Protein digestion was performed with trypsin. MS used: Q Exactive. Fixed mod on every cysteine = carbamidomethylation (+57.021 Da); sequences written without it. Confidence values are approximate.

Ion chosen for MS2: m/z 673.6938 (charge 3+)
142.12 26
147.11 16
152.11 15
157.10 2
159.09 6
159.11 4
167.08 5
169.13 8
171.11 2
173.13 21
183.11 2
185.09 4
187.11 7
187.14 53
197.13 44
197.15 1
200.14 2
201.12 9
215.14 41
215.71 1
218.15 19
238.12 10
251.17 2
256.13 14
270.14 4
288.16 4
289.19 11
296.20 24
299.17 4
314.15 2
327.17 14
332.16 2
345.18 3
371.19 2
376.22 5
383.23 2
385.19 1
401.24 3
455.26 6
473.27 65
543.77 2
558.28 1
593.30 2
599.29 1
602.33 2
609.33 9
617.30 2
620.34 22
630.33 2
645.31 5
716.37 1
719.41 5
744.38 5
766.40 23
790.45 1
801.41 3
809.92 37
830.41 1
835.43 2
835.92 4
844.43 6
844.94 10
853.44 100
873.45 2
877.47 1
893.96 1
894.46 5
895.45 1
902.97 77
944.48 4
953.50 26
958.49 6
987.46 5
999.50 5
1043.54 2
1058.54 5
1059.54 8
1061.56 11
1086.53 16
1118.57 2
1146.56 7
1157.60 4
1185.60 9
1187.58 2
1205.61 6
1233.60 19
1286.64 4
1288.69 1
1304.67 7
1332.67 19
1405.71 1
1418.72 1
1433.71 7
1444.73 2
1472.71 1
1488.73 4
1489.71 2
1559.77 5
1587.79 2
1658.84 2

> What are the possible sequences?
LTVSSWQRPSSAVFPSAAK
Certainty: confident

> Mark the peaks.
147.11 y1, 218.15 y2, 289.19 y3, 376.22 y4, 473.27 y5, 620.34 y6, 719.41 y7, 790.45 y8, 877.47 y9, 1061.56 y11, 609.33 y12 2+, 766.40 y14 2+, 809.92 y15 2+, 853.44 y16 2+, 902.97 y17 2+, 953.50 y18 2+, 215.14 b2, 401.24 b4, 200.14 y2-H2O, 201.12 y2-NH3, 455.26 y5-H2O, 602.33 y6-H2O, 801.41 y15-NH3 2+, 844.43 y16-H2O 2+, 893.96 y17-H2O 2+, 894.46 y17-NH3 2+, 944.48 y18-H2O 2+, 197.13 b2-H2O, 296.20 b3-H2O, 383.23 b4-H2O, 187.14 a2, 157.10 internal-PS-CO, 159.11 internal-VS-CO, 167.08 internal-PS-H2O, 171.11 internal-AV, 185.09 internal-PS, 187.11 internal-VS, 238.12 internal-PSA-H2O, 256.13 internal-PSA, 270.14 internal-TVS-H2O, 288.16 internal-TVS, 314.15 internal-FPS-H2O, 327.17 internal-PSAA, 332.16 internal-FPS, 345.18 internal-SSAV, 558.28 internal-SWQR, 159.09 Imm-W, 844.94 y16-H2O 2+ isotope

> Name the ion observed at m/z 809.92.
The ion y15 2+ accounts for m/z 809.92: the last 15 residues (SWQRPSSAVFPSAAK), charge 2+.